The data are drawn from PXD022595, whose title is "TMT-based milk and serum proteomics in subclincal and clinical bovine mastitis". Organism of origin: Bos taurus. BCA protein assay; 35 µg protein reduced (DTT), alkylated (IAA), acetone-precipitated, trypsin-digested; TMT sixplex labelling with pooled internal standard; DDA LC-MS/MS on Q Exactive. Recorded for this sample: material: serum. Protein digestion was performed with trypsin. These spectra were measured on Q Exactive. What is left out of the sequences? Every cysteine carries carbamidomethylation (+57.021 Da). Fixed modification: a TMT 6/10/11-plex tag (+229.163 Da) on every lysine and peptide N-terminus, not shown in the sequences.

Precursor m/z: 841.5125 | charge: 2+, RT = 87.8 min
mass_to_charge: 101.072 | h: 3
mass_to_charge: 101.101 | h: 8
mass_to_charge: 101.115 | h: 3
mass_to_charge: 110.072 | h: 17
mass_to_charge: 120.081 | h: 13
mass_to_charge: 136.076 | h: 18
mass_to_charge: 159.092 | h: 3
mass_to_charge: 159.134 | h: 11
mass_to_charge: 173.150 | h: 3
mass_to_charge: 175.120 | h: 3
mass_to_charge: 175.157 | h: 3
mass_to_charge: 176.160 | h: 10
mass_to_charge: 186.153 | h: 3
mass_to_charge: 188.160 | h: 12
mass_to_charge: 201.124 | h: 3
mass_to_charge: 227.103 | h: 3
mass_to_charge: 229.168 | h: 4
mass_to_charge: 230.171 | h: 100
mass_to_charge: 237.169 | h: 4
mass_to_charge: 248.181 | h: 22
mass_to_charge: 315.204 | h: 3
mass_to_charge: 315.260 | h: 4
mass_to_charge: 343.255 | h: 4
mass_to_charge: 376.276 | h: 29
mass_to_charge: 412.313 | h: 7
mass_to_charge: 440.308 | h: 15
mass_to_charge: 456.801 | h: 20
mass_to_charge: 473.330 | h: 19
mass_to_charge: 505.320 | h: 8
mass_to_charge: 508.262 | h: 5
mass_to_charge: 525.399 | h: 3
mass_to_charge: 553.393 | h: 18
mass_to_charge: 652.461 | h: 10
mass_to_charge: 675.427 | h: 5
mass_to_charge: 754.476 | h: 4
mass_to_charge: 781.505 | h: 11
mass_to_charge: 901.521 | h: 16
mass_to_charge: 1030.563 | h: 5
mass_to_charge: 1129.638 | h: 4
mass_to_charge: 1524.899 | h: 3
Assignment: PLLVEPEGLEK (firm, 99%)
Modified residues: only the fixed ones
Theoretical neutral mass: 1681.0068 Da
Precursor error: +2.2 ppm
Cleavages seen: 7 of 10
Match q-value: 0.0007
Protein: Alpha-2-macroglobulin (A2M, Q7SIH1)
Taxon: Bos taurus
Neutral mass: 1681.010 Da
Residues the ladder does not order: P1-L2, P6-E7, G8-L9
Labelled peaks: y1 at 376.276 | y2 at 505.320 | y4 at 675.427 | y6 at 901.521 | y7 at 1030.563 | y8 at 1129.638 | b2 at 440.308 | b3 at 553.393 | b4 at 652.461 | b5 at 781.505 | a2 at 412.313 | a3 at 525.399 | cleaved tag at 230.171